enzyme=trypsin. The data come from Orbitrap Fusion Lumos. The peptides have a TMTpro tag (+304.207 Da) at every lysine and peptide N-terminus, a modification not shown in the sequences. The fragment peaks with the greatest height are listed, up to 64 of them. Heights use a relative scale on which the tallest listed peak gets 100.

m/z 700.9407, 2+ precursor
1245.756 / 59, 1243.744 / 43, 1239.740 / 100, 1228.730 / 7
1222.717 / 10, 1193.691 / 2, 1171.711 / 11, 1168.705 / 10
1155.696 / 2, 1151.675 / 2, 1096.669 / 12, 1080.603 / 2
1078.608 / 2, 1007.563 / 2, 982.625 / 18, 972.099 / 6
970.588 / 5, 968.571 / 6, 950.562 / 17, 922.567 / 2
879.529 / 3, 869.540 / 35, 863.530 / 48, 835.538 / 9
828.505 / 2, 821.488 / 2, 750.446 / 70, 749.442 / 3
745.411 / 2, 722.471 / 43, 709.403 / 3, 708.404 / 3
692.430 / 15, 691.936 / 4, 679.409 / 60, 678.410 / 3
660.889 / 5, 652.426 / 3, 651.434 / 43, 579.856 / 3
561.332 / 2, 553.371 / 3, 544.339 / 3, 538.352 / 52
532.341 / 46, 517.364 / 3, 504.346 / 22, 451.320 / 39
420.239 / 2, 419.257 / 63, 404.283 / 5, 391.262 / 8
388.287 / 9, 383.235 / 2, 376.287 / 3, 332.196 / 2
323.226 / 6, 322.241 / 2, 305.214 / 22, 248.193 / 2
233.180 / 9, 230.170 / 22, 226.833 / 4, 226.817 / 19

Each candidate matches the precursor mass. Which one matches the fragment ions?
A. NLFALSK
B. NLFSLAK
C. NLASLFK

Option: A; peptide: NLFALSK. Matched b and y ion counts: 12 for A, 9 for B and 6 for C.

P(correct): 0.99
Interpreted peaks: 750.446 is b4 | 419.257 is b1 | 679.409 is b3 | 538.352 is y2 | 863.530 is b5 | 532.341 is b2 | 722.471 is y4 | 651.434 is y3 | 451.320 is y1 | 869.540 is y5 | 305.214 is tag ion | 504.346 is a2 | 982.625 is y6 | 950.562 is b6 | 692.430 is precursor-NH3^2 | 835.538 is a5 | 391.262 is a1 | 691.936 is precursor-H2O^2 | 922.567 is a6 | 332.196 is int(LFA)